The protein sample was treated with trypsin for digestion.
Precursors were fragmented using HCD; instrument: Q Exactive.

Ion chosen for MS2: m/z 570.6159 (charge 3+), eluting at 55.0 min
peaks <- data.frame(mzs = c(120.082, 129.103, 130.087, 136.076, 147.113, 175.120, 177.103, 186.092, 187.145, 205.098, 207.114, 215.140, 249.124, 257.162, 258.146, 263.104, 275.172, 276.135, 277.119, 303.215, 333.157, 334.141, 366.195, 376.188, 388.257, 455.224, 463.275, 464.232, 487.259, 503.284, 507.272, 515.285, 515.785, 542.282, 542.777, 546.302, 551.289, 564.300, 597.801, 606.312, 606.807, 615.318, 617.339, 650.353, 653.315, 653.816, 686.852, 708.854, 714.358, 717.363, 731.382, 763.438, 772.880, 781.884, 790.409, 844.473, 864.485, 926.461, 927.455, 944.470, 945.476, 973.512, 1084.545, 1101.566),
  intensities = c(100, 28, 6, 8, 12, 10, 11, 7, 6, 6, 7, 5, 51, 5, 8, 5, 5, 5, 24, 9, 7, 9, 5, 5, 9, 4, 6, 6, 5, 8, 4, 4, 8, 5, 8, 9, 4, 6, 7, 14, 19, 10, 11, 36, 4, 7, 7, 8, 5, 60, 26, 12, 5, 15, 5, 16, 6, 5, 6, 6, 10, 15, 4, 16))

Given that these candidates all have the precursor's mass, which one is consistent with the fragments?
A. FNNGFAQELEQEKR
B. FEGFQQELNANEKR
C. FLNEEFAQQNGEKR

Select B (FEGFQQELNANEKR).

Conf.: 99%
Peaks accounted for:
- imm F, 120.082
- y1, 175.120
- internal GF-CO, 177.103
- internal GF, 205.098
- a2, 249.124
- internal EK, 258.146
- internal FQ, 276.135
- b2, 277.119
- y2, 303.215
- internal GFQ, 333.157
- b3, 334.141
- y6++, 366.195
- y8++, 487.259
- y9-H2O++, 542.282
- y9-NH3++, 542.777
- y4, 546.302
- y9++, 551.289
- y10-H2O++, 606.312
- y10-NH3++, 606.807
- y10++, 615.318
- y5, 617.339
- y12-NH3++, 708.854
- y6-NH3, 714.358
- y12++, 717.363
- y6, 731.382
- y13-H2O++, 772.880
- y13++, 781.884
- y7, 844.473
- y8, 973.512
- y9-NH3, 1084.545
- y9, 1101.566